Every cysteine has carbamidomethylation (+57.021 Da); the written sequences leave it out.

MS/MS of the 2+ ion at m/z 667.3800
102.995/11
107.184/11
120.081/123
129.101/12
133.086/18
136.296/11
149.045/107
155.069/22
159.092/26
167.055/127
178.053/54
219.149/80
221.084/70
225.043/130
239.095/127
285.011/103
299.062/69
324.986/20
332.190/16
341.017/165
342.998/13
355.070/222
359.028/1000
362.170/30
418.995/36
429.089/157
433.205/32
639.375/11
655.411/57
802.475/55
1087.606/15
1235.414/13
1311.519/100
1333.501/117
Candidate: VFDAVFPLLNAK
How sure: good, 90%
Modifications: none | Elemental formula: C65H100N14O16 | Mass error: +1.0 ppm | Stretches of unproven order: V1-F2, P7-L9, N10-K12
Labelled peaks: 120.081 (Imm-F) | 129.101 (y1-H2O) | 219.149 (a2) | 332.190 (y3) | 362.170 (b3) | 433.205 (b4) | 655.411 (y6) | 802.475 (y7) | 1087.606 (y10)

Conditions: The protease used was trypsin. What were the spectra measured on? Orbitrap Fusion. Peaks come from MaxQuant's processed lists, in which most multiply charged fragments are given as 1+.